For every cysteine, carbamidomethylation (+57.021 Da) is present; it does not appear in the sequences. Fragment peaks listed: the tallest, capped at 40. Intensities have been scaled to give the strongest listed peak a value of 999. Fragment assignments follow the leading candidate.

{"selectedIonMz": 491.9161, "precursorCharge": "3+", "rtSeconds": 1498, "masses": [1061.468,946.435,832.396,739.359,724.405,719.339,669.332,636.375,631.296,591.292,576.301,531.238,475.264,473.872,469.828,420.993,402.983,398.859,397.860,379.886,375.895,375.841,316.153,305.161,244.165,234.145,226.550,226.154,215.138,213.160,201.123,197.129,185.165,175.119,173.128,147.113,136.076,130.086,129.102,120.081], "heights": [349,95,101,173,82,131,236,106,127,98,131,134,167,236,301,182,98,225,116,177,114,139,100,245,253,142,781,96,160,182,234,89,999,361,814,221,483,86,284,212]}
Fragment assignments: 185.17: a2, 136.08: immonium Y, 1061.47: y9, 129.10: y1-H2O, 244.17: y2, 669.33: y6, 147.11: y1, 213.16: b2, 531.24: y9++, 631.30: y11++, 832.40: y7, 316.15: int(SID), 226.15: y2-H2O, 946.44: y8, 130.09: y1-NH3
Interpretation: VISIDNYHNSSPK
Reliability: 99%
Alternatives: nothing close
Molecular formula: C64H100N18O22
Backbone bonds with an ion: 7 of 12
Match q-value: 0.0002
Residues the ladder does not order: V1-I2, S3-I4, H8-S11

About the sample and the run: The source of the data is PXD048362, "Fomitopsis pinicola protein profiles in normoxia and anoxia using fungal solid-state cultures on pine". The origin of the sample is Fomitopsis pinicola. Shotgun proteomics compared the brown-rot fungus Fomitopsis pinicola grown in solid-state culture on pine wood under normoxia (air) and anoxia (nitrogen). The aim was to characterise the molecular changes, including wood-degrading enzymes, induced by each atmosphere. Digestion protease: trypsin. The peptides were measured on Orbitrap Exploris 480.